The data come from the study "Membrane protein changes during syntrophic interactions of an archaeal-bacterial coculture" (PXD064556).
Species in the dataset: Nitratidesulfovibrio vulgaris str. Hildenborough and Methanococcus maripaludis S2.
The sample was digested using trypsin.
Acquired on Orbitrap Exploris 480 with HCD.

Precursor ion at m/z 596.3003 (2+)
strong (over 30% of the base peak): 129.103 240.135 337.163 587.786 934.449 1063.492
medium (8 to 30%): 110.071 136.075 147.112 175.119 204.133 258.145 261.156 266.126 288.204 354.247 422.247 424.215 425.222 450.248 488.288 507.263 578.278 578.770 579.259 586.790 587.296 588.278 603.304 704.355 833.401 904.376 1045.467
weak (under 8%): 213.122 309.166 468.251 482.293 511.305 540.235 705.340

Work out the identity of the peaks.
[(175.12, "y1"), (240.14, "b2-H2O"), (258.15, "b2"), (288.20, "y2"), (488.29, "y4"), (587.30, "precursor-H2O++"), (587.79, "precursor-NH3++"), (603.30, "y5"), (704.36, "y6"), (833.40, "y7"), (934.45, "y8"), (1045.47, "y9-H2O"), (1063.49, "y9")]

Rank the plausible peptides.
KETETDAEIR (secure)

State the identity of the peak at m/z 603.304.
m/z 603.304 corresponds to y5, i.e. the last 5 residues (DAEIR), charge 1+.

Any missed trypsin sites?
Yes; the enzyme missed 1, after K1.

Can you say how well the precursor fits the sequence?
Theory gives m/z 596.2962; the error is then +6.8 ppm.